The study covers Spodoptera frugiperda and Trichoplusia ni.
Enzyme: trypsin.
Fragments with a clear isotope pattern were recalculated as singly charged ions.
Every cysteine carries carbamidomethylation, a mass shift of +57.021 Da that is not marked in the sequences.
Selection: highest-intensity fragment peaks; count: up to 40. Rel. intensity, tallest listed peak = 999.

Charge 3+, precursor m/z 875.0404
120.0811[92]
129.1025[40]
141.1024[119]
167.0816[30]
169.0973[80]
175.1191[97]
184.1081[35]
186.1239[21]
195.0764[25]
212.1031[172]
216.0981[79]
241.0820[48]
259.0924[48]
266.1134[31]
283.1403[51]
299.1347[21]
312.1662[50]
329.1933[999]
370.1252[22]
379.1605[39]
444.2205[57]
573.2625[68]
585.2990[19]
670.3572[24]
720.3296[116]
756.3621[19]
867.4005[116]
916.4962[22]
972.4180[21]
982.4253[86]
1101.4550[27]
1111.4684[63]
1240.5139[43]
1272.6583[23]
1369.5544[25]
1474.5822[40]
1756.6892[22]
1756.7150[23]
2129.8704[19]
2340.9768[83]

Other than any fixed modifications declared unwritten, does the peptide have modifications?
Nope.

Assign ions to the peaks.
175.12 y1 +R, 329.19 y3 +PG, 444.22 y4 +D, 573.26 y5 +E, 720.33 y6 +F, 867.40 y7 +F, 982.43 y8 +D, 1111.47 y9 +E, 1240.51 y10 +E, 1369.55 y11 +E, 1756.69 y14 +EEE, 2129.87 y18, 2340.98 y20 +PN, 169.10 b2 +AP, 283.14 b3 +N, 1756.72 b16, 312.17 y3-NH3, 266.11 b3-NH3, 141.10 a2, 184.11 internal PN-CO, 186.12 internal GK, 212.10 internal PN, 241.08 internal EE-H2O, 259.09 internal EE, 299.13 internal PNS, 585.30 internal PNSTGK, 120.08 imm(F)

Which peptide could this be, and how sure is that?
1. APNPNSTGKEEEEEEDFFEDPGR | 0.99

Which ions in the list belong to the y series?
y1, y3, y4, y5, y6, y7, y8, y9, y10, y11, y14, y18 and y20.

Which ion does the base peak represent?
Peak m/z 329.1933 -> y3: the last 3 residues (PGR), charge 1+.

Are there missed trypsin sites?
missed=1; after K9.

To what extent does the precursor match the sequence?
The m/z should be 875.0404 in theory, so the error is 0.0 ppm.